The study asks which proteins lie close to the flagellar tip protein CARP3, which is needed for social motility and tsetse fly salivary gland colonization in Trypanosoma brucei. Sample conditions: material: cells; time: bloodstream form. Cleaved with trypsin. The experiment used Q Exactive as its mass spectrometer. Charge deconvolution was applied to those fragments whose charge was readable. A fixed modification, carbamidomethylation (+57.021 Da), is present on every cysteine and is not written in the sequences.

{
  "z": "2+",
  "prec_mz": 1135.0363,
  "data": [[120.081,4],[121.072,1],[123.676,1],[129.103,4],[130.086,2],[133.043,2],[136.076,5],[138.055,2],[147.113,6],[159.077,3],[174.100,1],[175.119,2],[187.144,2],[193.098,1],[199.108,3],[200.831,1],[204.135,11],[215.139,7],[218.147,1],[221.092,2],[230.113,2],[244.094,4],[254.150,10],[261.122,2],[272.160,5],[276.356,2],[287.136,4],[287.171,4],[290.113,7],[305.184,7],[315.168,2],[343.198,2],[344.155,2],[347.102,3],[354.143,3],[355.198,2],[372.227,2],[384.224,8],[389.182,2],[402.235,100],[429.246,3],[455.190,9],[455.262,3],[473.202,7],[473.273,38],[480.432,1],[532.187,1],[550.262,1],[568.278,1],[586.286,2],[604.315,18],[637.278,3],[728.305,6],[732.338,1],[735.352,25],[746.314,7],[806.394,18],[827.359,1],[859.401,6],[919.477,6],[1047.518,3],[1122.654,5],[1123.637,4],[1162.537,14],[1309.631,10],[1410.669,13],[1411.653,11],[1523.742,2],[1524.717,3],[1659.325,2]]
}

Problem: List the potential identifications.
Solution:
1. ITGAGGECLTFDQLAMMAPTGK - 99%

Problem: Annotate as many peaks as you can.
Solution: 147.11 [y(1)] | 204.14 [y(2)] | 305.18 [y(3)] | 402.24 [y(4)] | 473.27 [y(5)] | 604.32 [y(6)] | 735.35 [y(7)] | 806.39 [y(8)] | 919.48 [y(9)] | 1309.63 [y(12)] | 1410.67 [y(13)] | 1523.74 [y(14)] | 215.14 [b(2)] | 272.16 [b(3)] | 343.20 [b(4)] | 586.29 [b(7)] | 746.31 [b(8)] | 859.40 [b(9)] | 129.10 [y(1)-H2O] | 130.09 [y(1)-NH3] | 287.17 [y(3)-H2O] | 384.22 [y(4)-H2O] | 455.26 [y(5)-H2O] | 254.15 [b(3)-H2O] | 568.28 [b(7)-H2O] | 728.31 [b(8)-H2O] | 187.14 [a(2)] | 159.08 [int. TG] | 199.11 [int. PT] | 230.11 [int. TGA] | 244.09 [int. DQ] | 287.14 [int. TGAG] | 347.10 [int. GEC] | 120.08 [imm F] | 133.04 [imm C(cam)]

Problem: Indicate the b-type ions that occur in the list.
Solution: b2, b3, b4, b7, b8 and b9.